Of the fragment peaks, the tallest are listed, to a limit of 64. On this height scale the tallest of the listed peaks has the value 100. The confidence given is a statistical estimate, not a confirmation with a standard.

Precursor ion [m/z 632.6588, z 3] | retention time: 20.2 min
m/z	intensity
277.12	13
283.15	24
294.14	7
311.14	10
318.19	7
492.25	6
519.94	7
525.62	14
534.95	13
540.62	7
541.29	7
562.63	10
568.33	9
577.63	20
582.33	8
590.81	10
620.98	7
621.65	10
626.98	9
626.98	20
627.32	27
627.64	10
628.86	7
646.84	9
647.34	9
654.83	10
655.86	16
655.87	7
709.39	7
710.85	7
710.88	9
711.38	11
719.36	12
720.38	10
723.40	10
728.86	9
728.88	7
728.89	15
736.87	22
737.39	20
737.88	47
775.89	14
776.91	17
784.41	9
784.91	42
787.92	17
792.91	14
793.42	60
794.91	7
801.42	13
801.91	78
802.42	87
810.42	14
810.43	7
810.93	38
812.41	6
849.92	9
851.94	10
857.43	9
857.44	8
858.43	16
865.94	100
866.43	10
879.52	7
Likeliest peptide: YFIGLKRHHTGYEQF, strong
Modified residues: none | Chemical formula: C90H126N24O22 | Theoretical neutral mass: 1894.9479 Da | Error: +3.5 ppm | Intensity explained: 54% | From protein: Lysosome-associated membrane glycoprotein 2 (Lamp2, P17047) | Protein positions: 401-415 | Precursor neutral mass: 1894.955 Da
What each peak is:
277.12	13	y(2)-NH3
283.15	24	a(2)
294.14	7	y(2)
311.14	10	b(2)
318.19	7	none
492.25	6	none
519.94	7	none
525.62	14	none
534.95	13	none
540.62	7	none
541.29	7	none
562.63	10	none
568.33	9	none
577.63	20	none
582.33	8	none
590.81	10	none
620.98	7	none
621.65	10	none
626.98	9	none
626.98	20	precursor-NH3(3+)
627.32	27	precursor-NH3(3+) M+1
627.64	10	none
628.86	7	none
646.84	9	none
647.34	9	b(11)-NH3(2+)
654.83	10	none
655.86	16	b(11)(2+)
655.87	7	none
709.39	7	none
710.85	7	none
710.88	9	none
711.38	11	none
719.36	12	none
720.38	10	none
723.40	10	none
728.86	9	none
728.88	7	b(12)-NH3(2+)
728.89	15	none
736.87	22	y(12)(2+)
737.39	20	b(12)(2+)
737.88	47	none
775.89	14	none
776.91	17	none
784.41	9	y(13)-H2O(2+)
784.91	42	y(13)-NH3(2+)
787.92	17	none
792.91	14	b(13)-H2O(2+)
793.42	60	y(13)(2+)
794.91	7	none
801.42	13	none
801.91	78	b(13)(2+)
802.42	87	b(13)(2+) M+1
810.42	14	none
810.43	7	none
810.93	38	none
812.41	6	none
849.92	9	none
851.94	10	none
857.43	9	b(14)-NH3(2+)
857.44	8	none
858.43	16	y(14)-NH3(2+)
865.94	100	b(14)(2+)
866.43	10	none
879.52	7	none

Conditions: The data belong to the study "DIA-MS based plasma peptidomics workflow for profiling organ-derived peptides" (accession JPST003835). organism=Mus musculus. The sample: material: liver; extract: endogenous peptide extract. Digestion: none; peptides measured without protease treatment. The spectra were recorded on timsTOF HT.